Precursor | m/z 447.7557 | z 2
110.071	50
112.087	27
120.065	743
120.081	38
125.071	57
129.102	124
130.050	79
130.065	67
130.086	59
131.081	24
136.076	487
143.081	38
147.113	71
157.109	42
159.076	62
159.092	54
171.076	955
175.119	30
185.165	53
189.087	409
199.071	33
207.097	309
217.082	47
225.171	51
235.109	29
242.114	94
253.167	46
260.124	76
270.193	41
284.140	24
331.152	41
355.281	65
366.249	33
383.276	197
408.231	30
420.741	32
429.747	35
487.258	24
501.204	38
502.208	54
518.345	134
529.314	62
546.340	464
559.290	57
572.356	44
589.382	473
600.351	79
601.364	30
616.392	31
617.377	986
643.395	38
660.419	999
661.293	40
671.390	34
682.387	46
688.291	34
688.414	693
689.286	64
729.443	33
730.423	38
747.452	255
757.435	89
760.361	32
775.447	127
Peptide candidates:
1. TSARLFVT (confidence 0.80)
Precursor neutral mass: 893.497 Da
Labelled peaks:
m/z 617.38: y5-H2O+
m/z 171.08: b2-H2O+
m/z 120.07: y1+
m/z 688.41: y6-H2O+
m/z 189.09: b2+
m/z 747.45: a7+
m/z 775.45: b7+
m/z 242.11: b3-H2O+
m/z 757.44: b7-H2O+
m/z 260.12: b3+
m/z 529.31: b5+
m/z 159.08: int(SA)
m/z 270.19: int(RL)
m/z 120.08: imm F
m/z 112.09: imm R-NH3
m/z 131.08: int(SA-CO)

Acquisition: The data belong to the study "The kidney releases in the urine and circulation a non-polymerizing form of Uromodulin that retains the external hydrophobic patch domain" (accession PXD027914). The sample material stems from Homo sapiens. The sample: material: urine; method: Orbitrap Exploris 480, FAIMS 3 compensation voltages, 180 min gradient. Cleavage enzyme: trypsin. Peptides were fragmented with HCD.